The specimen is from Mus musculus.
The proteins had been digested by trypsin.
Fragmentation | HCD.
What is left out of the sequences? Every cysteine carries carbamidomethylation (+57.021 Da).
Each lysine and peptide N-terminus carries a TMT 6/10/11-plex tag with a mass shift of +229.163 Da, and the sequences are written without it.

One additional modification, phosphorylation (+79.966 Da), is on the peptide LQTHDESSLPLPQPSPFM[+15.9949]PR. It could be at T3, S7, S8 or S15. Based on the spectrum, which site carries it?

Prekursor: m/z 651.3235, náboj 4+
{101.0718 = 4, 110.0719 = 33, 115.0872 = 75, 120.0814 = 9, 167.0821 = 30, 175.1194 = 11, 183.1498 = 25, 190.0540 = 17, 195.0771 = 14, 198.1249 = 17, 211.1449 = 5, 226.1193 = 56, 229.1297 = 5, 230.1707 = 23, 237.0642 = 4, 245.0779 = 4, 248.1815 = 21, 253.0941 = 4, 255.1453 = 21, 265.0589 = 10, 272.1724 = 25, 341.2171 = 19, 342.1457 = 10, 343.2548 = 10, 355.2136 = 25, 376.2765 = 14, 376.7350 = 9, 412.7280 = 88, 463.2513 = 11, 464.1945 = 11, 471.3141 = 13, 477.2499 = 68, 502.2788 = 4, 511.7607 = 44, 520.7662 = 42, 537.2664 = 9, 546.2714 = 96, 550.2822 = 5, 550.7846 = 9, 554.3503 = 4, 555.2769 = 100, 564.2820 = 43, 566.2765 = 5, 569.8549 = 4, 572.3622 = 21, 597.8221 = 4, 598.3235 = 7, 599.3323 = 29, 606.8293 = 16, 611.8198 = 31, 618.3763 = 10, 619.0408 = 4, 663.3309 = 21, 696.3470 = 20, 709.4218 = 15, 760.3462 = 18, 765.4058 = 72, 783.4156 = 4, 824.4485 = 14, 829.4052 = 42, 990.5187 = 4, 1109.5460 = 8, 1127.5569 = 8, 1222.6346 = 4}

Putting the modification on S15 matches y7^2 at 464.1945, b8^2 at 564.2820 and b8 at 1127.5569; putting it on S8 does not. S15, not S7, is consistent with y7^2 at 464.1945, b7^2 at 520.7662 and b8^2 at 564.2820. When tested against b5^2 at 412.7280, b6^2 at 477.2499 and b8^2 at 564.2820, the placement at S15 holds and the placement at T3 does not. The modification is on S15: LQTHDESSLPLPQPS[+79.9663]PFM[+15.9949]PR.

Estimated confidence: 99%
Identified fragments: 555.2769: b8-H2O^2, 412.7280: b5^2, 477.2499: b6^2, 226.1193: internal PQ, 511.7607: b7-H2O^2, 564.2820: b8^2, 829.4052: y7-H3PO4, 520.7662: b7^2, 110.0719: H immonium, 611.8198: b9-H2O^2, 599.3323: y5-CH4SO, 183.1498: internal LP-CO, 272.1724: y2, 355.2136: b4^2, 230.1707: whole tag, 663.3309: y5, 255.1453: y2-NH3, 572.3622: b3, 198.1249: internal PQ-CO, 709.4218: b4, 824.4485: b5, 471.3141: b2, 175.1194: y1, 464.1945: y7^2, 265.0589: internal PS[+79.9663], 343.2548: b1, 120.0814: F immonium, 1127.5569: b8, 1109.5460: b8-H2O, 566.2765: y4, 211.1449: internal LP, 1222.6346: b9-H2O, 101.0718: Q immonium, 554.3503: b3-H2O, 502.2788: y4-CH4SO, 253.0941: internal HD, 237.0642: internal PS[+79.9663]-CO, 245.0779: internal DE